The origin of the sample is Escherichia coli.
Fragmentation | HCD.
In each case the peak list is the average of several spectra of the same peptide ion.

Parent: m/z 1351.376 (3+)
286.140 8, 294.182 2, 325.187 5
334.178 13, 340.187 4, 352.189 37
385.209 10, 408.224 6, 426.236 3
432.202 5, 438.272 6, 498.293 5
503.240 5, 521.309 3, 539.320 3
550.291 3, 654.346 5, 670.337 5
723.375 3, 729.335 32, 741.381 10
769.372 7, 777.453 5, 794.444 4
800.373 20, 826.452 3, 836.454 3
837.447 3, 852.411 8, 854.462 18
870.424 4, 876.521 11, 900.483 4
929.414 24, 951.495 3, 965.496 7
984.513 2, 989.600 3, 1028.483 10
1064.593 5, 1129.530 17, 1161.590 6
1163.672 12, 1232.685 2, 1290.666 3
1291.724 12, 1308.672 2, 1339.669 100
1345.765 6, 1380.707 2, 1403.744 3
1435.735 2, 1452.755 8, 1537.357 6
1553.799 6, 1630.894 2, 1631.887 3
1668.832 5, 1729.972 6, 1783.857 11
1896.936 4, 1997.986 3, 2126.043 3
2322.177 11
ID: DVAVLN(+0.98)QLPLVEPEIVPVGATIDDTLPITVEAPEAC(+57.02)PR (confidence 0.98)
Mods: deamidation on N6 and carbamidomethylation on C36 | Chemical formula: C180H295N43O60S | Calculated monoisotopic mass: 4051.1075 Da | Backbone bonds with an ion: 25 of 37
Peaks accounted for:
286.140 8 b3, 294.182 2 unassigned, 325.187 5 int(PVGA)
334.178 13 unassigned, 340.187 4 int(PEI), 352.189 37 unassigned
385.209 10 b4, 408.224 6 unassigned, 426.236 3 int(PVGAT)
432.202 5 y3, 438.272 6 unassigned, 498.293 5 b5
503.240 5 y4, 521.309 3 unassigned, 539.320 3 int(PVGATI)
550.291 3 unassigned, 654.346 5 unassigned, 670.337 5 y12++
723.375 3 unassigned, 729.335 32 y6, 741.381 10 b7
769.372 7 unassigned, 777.453 5 unassigned, 794.444 4 unassigned
800.373 20 y7, 826.452 3 unassigned, 836.454 3 b8-H2O
837.447 3 b8-H2O iso1, 852.411 8 unassigned, 854.462 18 b8
870.424 4 unassigned, 876.521 11 unassigned, 900.483 4 unassigned
929.414 24 y8, 951.495 3 unassigned, 965.496 7 unassigned
984.513 2 unassigned, 989.600 3 unassigned, 1028.483 10 y9
1064.593 5 b10, 1129.530 17 y10, 1161.590 6 y22++
1163.672 12 b11, 1232.685 2 unassigned, 1290.666 3 unassigned
1291.724 12 unassigned, 1308.672 2 unassigned, 1339.669 100 y12
1345.765 6 unassigned, 1380.707 2 y26++, 1403.744 3 unassigned
1435.735 2 y13-NH3, 1452.755 8 y13, 1537.357 6 unassigned
1553.799 6 y14, 1630.894 2 unassigned, 1631.887 3 b15
1668.832 5 y15, 1729.972 6 unassigned, 1783.857 11 y16
1896.936 4 y17, 1997.986 3 y18, 2126.043 3 y20
2322.177 11 y22